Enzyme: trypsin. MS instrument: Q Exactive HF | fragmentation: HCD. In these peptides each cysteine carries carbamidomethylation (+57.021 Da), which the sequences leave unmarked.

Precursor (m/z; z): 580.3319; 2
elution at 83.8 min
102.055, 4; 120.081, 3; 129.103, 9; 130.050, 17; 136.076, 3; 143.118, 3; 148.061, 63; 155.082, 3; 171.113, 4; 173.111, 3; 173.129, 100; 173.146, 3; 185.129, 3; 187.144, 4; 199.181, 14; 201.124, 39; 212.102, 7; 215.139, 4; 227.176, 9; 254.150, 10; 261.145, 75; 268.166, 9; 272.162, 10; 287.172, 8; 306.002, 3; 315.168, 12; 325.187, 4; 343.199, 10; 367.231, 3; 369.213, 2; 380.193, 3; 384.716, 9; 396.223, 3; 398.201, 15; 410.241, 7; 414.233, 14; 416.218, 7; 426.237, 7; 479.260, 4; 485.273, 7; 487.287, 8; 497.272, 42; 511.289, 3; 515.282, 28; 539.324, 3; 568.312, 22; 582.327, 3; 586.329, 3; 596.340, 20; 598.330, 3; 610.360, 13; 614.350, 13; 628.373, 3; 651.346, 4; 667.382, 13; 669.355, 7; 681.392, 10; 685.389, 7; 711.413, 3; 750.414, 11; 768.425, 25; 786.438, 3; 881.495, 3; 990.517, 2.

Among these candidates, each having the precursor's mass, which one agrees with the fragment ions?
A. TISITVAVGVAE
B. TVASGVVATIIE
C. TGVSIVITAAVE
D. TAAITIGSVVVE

B - TVASGVVATIIE. Count of matched b and y ions: 2 for A, 9 for B, 1 for C and 2 for D.

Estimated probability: 99%
Ions assigned: 173.129 -> a2 | 261.145 -> y2 | 148.061 -> y1 | 497.272 -> b6-H2O | 201.124 -> b2 | 515.282 -> b6 | 768.425 -> b9-H2O | 596.340 -> b7-H2O | 130.050 -> y1-H2O | 398.201 -> b5-H2O | 199.181 -> II-CO internal | 614.350 -> b7 | 667.382 -> b8-H2O | 315.168 -> VASG internal | 272.162 -> b3 | 343.199 -> SGVV internal | 254.150 -> b3-H2O | 227.176 -> II internal | 487.287 -> a6 | 685.389 -> b8 | 416.218 -> b5 | 215.139 -> TI internal | 102.055 -> imm. E | 187.144 -> TI-CO internal | 171.113 -> VA internal | 786.438 -> b9 | 143.118 -> VA-CO internal